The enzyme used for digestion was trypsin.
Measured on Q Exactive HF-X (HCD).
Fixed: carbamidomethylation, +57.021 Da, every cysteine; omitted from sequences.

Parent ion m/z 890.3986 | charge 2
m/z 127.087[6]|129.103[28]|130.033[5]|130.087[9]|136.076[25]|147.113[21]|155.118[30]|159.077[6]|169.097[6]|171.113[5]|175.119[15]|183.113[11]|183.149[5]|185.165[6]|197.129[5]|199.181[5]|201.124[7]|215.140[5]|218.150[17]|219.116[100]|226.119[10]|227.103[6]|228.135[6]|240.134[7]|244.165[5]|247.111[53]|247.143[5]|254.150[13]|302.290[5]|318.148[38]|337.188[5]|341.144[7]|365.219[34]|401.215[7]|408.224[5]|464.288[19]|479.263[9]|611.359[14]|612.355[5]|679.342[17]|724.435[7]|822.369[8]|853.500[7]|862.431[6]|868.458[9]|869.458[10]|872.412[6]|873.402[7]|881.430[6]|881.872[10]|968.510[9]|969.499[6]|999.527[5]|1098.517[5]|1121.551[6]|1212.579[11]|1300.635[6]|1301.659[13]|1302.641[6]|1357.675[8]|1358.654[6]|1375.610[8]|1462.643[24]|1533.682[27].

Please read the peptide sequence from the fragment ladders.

At charge 2+, a precursor m/z of 890.3986 gives a neutral mass of 1778.783 Da.

y-ion ladder, read starting at the C-terminus, from H2O plus a proton (19.018):
y1 147.113: +128.095 = K
y2 218.150: +71.037 = A
y3 365.219: +147.069 = F
y4 464.288: +99.069 = V
y5 611.359: +147.071 = F
y6 724.435: +113.076 = L/I
y8 968.510: +244.075 = maybe D + E, or M(+15.99) + P; order not shown
y10 1212.579: +244.069 = maybe D + E, or M(+15.99) + P; order not shown
y11 1375.610: +163.031 = M(+31.99)
y12 1462.643: +87.033 = S
y13 1533.682: +71.039 = A
Between the last y ion and the whole peptide (MH+): 246.11 = maybe M(+15.99) + V; order not shown

b ions: N-terminus first, starting mass one proton (1.007):
b2 247.111: +246.104 = maybe M(+15.99) + V; order not shown
b3 318.148: +71.037 = A

The steps fix (246.104 Da)ASM(diox)(244.069 Da)(244.075 Da)LFVFAK, where a mass stands for residues that they leave open. Any L could be I.

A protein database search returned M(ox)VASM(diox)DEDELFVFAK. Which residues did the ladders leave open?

Gap 246.104 -> M(ox)V (246.104)
Gap 244.069 -> DE (244.070)
Gap 244.075 -> DE (244.070)
The whole peptide comes to 1778.774 Da, against 1778.783 measured.

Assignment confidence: high, 90%
Identified fragments: 147.113 is y1 | 218.150 is y2 | 365.219 is y3 | 464.288 is y4 | 611.359 is y5 | 724.435 is y6 | 968.510 is y8 | 1212.579 is y10 | 1375.610 is y11 | 1462.643 is y12 | 1533.682 is y13 | 247.111 is b2 | 318.148 is b3 | 129.103 is y1-H2O | 130.087 is y1-NH3 | 201.124 is y2-NH3 | 183.113 is b2-CH4SO | 254.150 is b3-CH4SO | 219.116 is a2 | 159.077 is internal-AS | 171.113 is internal-VA | 247.143 is internal-FV